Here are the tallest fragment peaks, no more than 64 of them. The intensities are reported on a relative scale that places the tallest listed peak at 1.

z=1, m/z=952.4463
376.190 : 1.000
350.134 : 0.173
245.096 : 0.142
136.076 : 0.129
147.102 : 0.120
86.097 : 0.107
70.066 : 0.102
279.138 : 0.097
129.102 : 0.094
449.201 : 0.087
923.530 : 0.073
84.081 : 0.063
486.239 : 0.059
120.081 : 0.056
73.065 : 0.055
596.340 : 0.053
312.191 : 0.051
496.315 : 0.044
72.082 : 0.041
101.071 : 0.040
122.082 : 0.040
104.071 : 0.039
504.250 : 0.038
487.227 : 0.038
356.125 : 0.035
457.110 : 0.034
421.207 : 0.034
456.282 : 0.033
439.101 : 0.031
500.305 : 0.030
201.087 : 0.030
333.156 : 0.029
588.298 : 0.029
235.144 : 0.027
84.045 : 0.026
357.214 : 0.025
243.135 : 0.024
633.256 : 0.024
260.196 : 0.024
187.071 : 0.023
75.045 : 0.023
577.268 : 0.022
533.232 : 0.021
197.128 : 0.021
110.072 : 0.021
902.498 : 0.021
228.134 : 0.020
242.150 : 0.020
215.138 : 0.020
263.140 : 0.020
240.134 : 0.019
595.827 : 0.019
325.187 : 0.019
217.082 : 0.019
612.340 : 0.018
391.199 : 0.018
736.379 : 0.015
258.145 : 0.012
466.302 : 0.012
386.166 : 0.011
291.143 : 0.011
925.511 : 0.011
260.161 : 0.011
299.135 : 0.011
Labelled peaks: y2 +M[+15.9949]L at 279.138, y3 +P at 376.190, y4 +Q at 504.250, b2 +GE at 187.071, b3 +Y at 350.134, b4 +V at 449.201, b5 +Q at 577.268, y2-CH4SO at 215.138, y3-CH4SO at 312.191, y4-H2O at 486.239, y4-NH3 at 487.227, a4 at 421.207, int(VQ) at 228.134, int(YV-CO) at 235.144, int(PM[+15.9949]) at 245.096, int(YV) at 263.140, int(VQP) at 325.187, int(YVQ) at 391.199, Imm-P at 70.066, Imm-V at 72.082, Imm-E-H2O at 84.045, Imm-L/I at 86.097, Imm-Q at 101.071, Imm-Y at 136.076
Likeliest peptide: GEYVQPM[+15.9949]L (confidence 99%)
Modifications: oxidation on M7
Formula: C42H65N9O14S
Precursor error: +1.9 ppm
Matched intensity: 65%
Bonds covered: 5 of 7
Taxon: Homo sapiens
Order taken from the database: G1-E2, M7-L8

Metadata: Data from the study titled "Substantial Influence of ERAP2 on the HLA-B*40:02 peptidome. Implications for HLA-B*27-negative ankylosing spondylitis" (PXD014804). In terms of species, the sample is from Homo sapiens. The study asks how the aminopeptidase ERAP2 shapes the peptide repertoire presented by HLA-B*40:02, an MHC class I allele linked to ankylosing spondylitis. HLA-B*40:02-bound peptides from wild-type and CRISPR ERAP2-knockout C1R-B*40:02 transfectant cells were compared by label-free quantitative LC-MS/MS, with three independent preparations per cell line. Sample conditions: strain: HMy2.C1R transfected with HLA-B*40:02; material: B lymphoblastoid cells; extract: HLA class I-bound peptides (W6/32 immunoaffinity, acid elution). Digestion: none; peptides measured without protease treatment. Mass spectrometer: Q Exactive. Fragmentation method: HCD.